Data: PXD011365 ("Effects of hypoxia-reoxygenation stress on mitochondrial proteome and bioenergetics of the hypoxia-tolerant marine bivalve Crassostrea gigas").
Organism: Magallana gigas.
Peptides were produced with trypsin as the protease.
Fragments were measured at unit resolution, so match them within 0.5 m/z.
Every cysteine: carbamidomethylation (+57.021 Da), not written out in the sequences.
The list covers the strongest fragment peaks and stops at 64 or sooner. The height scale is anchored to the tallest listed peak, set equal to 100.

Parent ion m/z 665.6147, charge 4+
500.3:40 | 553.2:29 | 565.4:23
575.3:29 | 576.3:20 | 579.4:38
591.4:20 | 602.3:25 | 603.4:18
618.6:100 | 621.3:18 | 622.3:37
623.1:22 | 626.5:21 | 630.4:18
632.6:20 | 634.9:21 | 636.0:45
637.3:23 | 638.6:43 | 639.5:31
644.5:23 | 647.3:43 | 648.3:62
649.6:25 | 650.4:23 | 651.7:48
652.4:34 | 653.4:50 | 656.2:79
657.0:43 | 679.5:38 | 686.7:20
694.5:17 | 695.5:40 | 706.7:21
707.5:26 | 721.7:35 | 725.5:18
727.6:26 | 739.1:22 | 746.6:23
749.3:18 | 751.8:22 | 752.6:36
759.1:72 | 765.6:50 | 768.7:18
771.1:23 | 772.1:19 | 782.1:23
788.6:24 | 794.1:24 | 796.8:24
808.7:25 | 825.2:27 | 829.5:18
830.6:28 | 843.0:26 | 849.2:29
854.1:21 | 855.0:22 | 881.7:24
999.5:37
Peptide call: FMPQSIQVILLSATMPVEVLDVTK (confidence 90%)
Modified residues: none
Elemental formula: C121H203N27O35S2
Theoretical neutral mass: 2658.4376 Da
Bond coverage: 7 of 23
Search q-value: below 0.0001
Neutral mass: 2658.430 Da
Order taken from the database: F1-I9, A13-T14, P16-V19, L20-K24
Labelled peaks:
500.3:40 = unknown | 553.2:29 = unknown | 565.4:23 = unknown
575.3:29 = y5 | 576.3:20 = unknown | 579.4:38 = unknown
591.4:20 = unknown | 602.3:25 = unknown | 603.4:18 = unknown
618.6:100 = unknown | 621.3:18 = unknown | 622.3:37 = unknown
623.1:22 = unknown | 626.5:21 = unknown | 630.4:18 = unknown
632.6:20 = unknown | 634.9:21 = unknown | 636.0:45 = unknown
637.3:23 = unknown | 638.6:43 = unknown | 639.5:31 = unknown
644.5:23 = unknown | 647.3:43 = unknown | 648.3:62 = unknown
649.6:25 = unknown | 650.4:23 = unknown | 651.7:48 = unknown
652.4:34 = unknown | 653.4:50 = unknown | 656.2:79 = unknown
657.0:43 = unknown | 679.5:38 = b12^2 | 686.7:20 = unknown
694.5:17 = unknown | 695.5:40 = y13^2 | 706.7:21 = unknown
707.5:26 = unknown | 721.7:35 = unknown | 725.5:18 = unknown
727.6:26 = unknown | 739.1:22 = unknown | 746.6:23 = unknown
749.3:18 = unknown | 751.8:22 = y14^2 | 752.6:36 = unknown
759.1:72 = unknown | 765.6:50 = b14^2 | 768.7:18 = unknown
771.1:23 = unknown | 772.1:19 = unknown | 782.1:23 = unknown
788.6:24 = unknown | 794.1:24 = unknown | 796.8:24 = unknown
808.7:25 = y15^2 | 825.2:27 = unknown | 829.5:18 = unknown
830.6:28 = unknown | 843.0:26 = unknown | 849.2:29 = unknown
854.1:21 = unknown | 855.0:22 = unknown | 881.7:24 = unknown
999.5:37 = y9